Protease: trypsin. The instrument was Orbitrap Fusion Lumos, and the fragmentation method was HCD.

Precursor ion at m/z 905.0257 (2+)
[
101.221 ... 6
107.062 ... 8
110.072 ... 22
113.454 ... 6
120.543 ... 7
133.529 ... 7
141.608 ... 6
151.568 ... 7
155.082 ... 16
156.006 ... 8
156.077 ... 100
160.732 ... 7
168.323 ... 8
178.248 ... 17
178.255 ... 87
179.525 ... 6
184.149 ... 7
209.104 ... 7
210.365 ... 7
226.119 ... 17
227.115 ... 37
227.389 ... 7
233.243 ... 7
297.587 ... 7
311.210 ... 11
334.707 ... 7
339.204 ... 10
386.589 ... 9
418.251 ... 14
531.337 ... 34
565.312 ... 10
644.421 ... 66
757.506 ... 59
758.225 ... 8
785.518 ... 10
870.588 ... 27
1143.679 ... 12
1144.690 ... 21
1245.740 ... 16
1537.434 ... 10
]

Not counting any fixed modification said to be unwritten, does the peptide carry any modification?
Yes, a TMT 6/10/11-plex tag on the N-terminus.

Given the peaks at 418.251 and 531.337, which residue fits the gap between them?
Gap: 113.086 | Match: leucine or isoleucine (L/I) | Residue mass: 113.084

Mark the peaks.
* 110.07 = Imm-H
* 155.08 = internal PG
* 156.08 = y1+
* 209.10 = y2-H2O+
* 226.12 = internal PGA
* 227.12 = y2+
* 339.20 = internal PGAL
* 418.25 = b2+
* 531.34 = b3+
* 565.31 = y6+
* 644.42 = b4+
* 757.51 = b5+
* 870.59 = b6+
* 1143.68 = b9+

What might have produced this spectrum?
1. [+229.1629]-TSLLIITGDTPGALAH [0.99]

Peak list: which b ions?
b2, b3, b4, b5, b6 and b9.